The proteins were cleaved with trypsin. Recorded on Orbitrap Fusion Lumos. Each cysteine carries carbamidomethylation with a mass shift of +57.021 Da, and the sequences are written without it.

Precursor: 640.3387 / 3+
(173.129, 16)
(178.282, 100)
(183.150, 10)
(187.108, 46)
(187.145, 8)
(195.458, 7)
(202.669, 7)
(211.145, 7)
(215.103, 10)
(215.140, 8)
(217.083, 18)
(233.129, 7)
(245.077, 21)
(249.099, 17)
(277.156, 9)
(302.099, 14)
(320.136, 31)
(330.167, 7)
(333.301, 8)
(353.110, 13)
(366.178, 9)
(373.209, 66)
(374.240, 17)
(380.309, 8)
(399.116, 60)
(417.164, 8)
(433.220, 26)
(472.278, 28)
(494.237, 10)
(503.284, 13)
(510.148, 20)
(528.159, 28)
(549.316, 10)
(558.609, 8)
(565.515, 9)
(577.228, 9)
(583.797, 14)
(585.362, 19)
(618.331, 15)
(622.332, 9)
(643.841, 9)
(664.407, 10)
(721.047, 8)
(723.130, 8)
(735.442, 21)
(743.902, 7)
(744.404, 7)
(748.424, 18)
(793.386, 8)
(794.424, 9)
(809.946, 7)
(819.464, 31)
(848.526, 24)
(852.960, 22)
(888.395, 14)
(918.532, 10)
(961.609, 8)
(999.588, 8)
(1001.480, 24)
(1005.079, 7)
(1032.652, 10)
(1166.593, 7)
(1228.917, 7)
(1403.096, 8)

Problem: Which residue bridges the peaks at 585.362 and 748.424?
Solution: A difference of 163.062 is observed; it matches tyrosine (Y), residue mass 163.063.

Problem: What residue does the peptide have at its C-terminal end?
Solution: K, lysine.

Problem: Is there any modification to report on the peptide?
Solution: No, nothing to report.

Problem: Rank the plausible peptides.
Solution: DVSAEEKELVAYIVPEK
ID confidence: 0.99

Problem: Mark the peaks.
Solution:
  187.108 y3++
  215.103 b2
  373.209 y3
  417.164 internal SAEE
  472.278 y4
  585.362 y5
  748.424 y6
  819.464 y7
  852.960 y15++
  888.395 b8
  918.532 y8
  1001.480 b9

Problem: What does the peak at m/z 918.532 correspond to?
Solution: mz=918.532; ion=y8; description=the last 8 residues (VAYIVPEK), charge 1+

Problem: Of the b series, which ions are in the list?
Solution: b2, b8 and b9.